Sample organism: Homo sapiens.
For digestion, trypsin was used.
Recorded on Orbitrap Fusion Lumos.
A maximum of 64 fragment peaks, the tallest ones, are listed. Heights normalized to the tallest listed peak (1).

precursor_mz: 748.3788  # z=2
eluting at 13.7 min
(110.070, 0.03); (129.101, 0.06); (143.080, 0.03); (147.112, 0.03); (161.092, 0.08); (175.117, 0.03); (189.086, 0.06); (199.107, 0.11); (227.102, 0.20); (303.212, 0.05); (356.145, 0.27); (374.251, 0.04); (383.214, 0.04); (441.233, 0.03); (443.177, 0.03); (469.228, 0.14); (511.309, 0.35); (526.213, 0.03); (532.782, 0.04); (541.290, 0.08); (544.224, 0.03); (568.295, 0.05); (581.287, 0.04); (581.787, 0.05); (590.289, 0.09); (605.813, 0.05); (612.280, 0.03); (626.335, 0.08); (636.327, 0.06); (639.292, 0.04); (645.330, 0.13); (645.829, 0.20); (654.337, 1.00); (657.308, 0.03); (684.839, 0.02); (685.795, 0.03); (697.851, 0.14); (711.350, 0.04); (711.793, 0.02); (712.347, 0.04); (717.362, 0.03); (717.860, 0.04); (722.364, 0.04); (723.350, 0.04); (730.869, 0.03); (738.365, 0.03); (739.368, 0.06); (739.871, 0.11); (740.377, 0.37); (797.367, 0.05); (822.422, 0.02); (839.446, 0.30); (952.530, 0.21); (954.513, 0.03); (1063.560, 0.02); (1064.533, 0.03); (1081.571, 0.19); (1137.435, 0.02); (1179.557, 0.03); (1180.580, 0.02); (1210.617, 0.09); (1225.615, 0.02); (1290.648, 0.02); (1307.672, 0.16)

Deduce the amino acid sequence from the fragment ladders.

Given a precursor m/z of 748.3788 and a charge of 2+, the neutral mass equals 1494.743 Da.

With water plus a proton (19.018) as the starting point, the y ladder from the C-terminus reads:
y1 147.112: +128.094 = K
y2 303.212: +156.100 = R
y3 374.251: +71.039 = A
y4 511.309: +137.058 = H
y5 626.335: +115.026 = D
y6 740.377: +114.042 = N
y7 839.446: +99.069 = V
y8 952.530: +113.084 = L/I
y9 1081.571: +129.041 = E
y10 1210.617: +129.046 = E
y11 1307.672: +97.055 = P
Delta (MH+ - last y): 188.08 = possibly G + M, or S + T

Starting from a proton (1.007), the b series reads from the N-terminus:
b2 189.086: +188.079 = possibly G + M, or S + T
b(n) 544.224: +355.138 = an unassigned stretch
b(n) 657.308: +113.084 = L/I

From these steps alone: [gap 188.079]PEELVNDHARK. Each L may be isoleucine.

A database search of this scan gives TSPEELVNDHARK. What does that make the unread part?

Gap 188.079 -> TS (188.080)
The peptide's calculated mass is 1494.743 Da.

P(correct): 99%
Annotated peaks:
m/z 110.070: imm(H)
m/z 129.101: y1-H2O
m/z 147.112: y1
m/z 161.092: a2
m/z 189.086: b2
m/z 199.107: internal-PE-CO
m/z 227.102: internal-PE
m/z 303.212: y2
m/z 356.145: internal-PEE
m/z 374.251: y3
m/z 443.177: internal-SPEE
m/z 469.228: internal-PEEL
m/z 511.309: y4
m/z 526.213: b5-H2O
m/z 532.782: y9-NH3^2
m/z 541.290: y9^2
m/z 544.224: b5
m/z 568.295: internal-PEELV
m/z 605.813: y10^2
m/z 626.335: y5
m/z 639.292: b6-H2O
m/z 645.330: y11-H2O^2
m/z 645.829: y11-NH3^2
m/z 654.337: y11^2
m/z 657.308: b6
m/z 697.851: y12^2
m/z 722.364: y6-H2O
m/z 723.350: y6-NH3
m/z 738.365: b7-H2O
m/z 739.368: parent-H2O^2
m/z 739.871: parent-NH3^2
m/z 740.377: y6
m/z 822.422: y7-NH3
m/z 839.446: y7
m/z 952.530: y8
m/z 1063.560: y9-H2O
m/z 1081.571: y9
m/z 1210.617: y10
m/z 1290.648: y11-NH3
m/z 1307.672: y11